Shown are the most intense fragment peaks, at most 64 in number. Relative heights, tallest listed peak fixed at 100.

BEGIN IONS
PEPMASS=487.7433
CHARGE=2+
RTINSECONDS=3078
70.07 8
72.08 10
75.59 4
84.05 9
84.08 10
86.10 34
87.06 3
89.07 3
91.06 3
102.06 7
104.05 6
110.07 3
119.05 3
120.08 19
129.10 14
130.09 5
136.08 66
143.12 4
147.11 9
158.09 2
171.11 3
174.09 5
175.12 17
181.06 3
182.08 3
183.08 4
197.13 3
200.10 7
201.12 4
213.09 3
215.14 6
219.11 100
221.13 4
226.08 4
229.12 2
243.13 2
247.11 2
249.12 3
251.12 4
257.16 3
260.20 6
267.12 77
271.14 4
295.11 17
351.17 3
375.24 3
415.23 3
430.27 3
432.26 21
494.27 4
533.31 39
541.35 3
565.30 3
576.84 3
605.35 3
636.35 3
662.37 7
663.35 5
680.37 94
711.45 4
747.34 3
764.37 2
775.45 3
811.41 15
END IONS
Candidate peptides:
1) YMFTGTVR (confidence 99%)
Formula: C44H67N11O12S
Protein's organism: Segatella baroniae
Residues the ladder does not order: T6-V7
Peak identities: y6 680.37 | a2 267.12 | imm. Y 136.08 | y5 533.31 | y4 432.26 | imm. F 120.08 | b2 295.11 | y1 175.12 | y7 811.41 | imm. V 72.08 | y6-H2O 662.37 | imm. M 104.05 | y6-NH3 663.35 | FT-CO internal 221.13 | TV internal 201.12 | y2-NH3 257.16 | FT internal 249.12 | y4-NH3 415.23 | y3 375.24 | y1-NH3 158.09

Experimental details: Sample organism: Segatella baroniae B14. Recorded for this sample: strain: B14; material: cells; medium: M2-B. The enzyme used for digestion was trypsin. Tandem mass spectra were obtained on Q Exactive HF by means of HCD fragmentation.